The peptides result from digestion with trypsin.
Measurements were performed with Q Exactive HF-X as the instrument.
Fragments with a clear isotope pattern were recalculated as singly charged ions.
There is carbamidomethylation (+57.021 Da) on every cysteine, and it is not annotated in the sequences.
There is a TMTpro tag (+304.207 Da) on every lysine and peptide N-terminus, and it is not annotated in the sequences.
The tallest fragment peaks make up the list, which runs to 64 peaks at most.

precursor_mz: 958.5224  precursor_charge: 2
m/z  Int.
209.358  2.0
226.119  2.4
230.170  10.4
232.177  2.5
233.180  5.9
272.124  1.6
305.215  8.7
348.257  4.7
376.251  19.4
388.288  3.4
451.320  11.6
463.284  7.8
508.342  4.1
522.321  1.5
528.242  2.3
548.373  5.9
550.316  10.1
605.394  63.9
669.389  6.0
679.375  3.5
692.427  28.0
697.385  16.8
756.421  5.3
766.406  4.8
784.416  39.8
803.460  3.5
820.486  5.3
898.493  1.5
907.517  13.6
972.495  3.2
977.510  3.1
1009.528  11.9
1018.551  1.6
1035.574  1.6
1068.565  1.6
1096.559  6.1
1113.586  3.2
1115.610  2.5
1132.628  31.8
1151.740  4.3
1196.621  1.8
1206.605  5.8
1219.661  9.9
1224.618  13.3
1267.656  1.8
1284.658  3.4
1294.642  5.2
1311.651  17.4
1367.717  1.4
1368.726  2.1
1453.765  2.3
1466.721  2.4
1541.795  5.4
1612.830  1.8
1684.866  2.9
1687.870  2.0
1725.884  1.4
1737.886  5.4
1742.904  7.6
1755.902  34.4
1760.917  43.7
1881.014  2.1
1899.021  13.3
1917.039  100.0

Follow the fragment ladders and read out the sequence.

For the precursor at m/z 958.5224 in charge state 2+, the neutral mass is 1915.030 Da.

y series | from C-terminus | start H2O + H+ (19.018):
y1 451.320: +432.302 = K(+304.21)
y2 508.342: +57.022 = G
y3 605.394: +97.052 = P
y4 692.427: +87.033 = S
y5 820.486: +128.059 = Q
y6 907.517: +87.031 = S
y7 1035.574: +128.057 = Q
y8 1132.628: +97.054 = P
y9 1219.661: +87.033 = S
y11 1453.765: +234.104 = tentatively A + Y, or F + S, or H + P, order unknown
MH+ minus the last y ion: 462.27 = tentatively A + S, or G + T, after taking off the terminal +304.21, order unknown

In the b series, reading runs from the N-terminus and begins at a proton (1.007):
b1 376.251: +375.244 = A with the terminal +304.21
b2 463.284: +87.033 = S
b3 550.316: +87.032 = S
b4 697.385: +147.069 = F
b5 784.416: +87.031 = S
b7 1009.528: +225.112 = tentatively P + Q, order unknown
b8 1096.559: +87.031 = S
b9 1224.618: +128.059 = Q
b10 1311.651: +87.033 = S
(MH+ - H2O) less the final b ion: 586.38 = residues not identified by this step

The sequence assigned to this spectrum is ASSFSPQSQSPGK, and its computed mass is 1915.030 Da.

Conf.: 0.99
Peak labels:
int PQ: 226.119
cleaved tag: 305.215
a1: 348.257
b1: 376.251
y1: 451.320
b2: 463.284
y2: 508.342
a3: 522.321
int PQSQS: 528.242
b3: 550.316
y3: 605.394
a4: 669.389
b4-H2O: 679.375
y4: 692.427
b4: 697.385
a5: 756.421
b5-H2O: 766.406
b5: 784.416
y5-NH3: 803.460
y5: 820.486
y6: 907.517
b7: 1009.528
y7-NH3: 1018.551
y7: 1035.574
a8: 1068.565
b8: 1096.559
y8-NH3: 1115.610
y8: 1132.628
a9: 1196.621
b9-H2O: 1206.605
y9: 1219.661
b9: 1224.618
b10: 1311.651
y11: 1453.765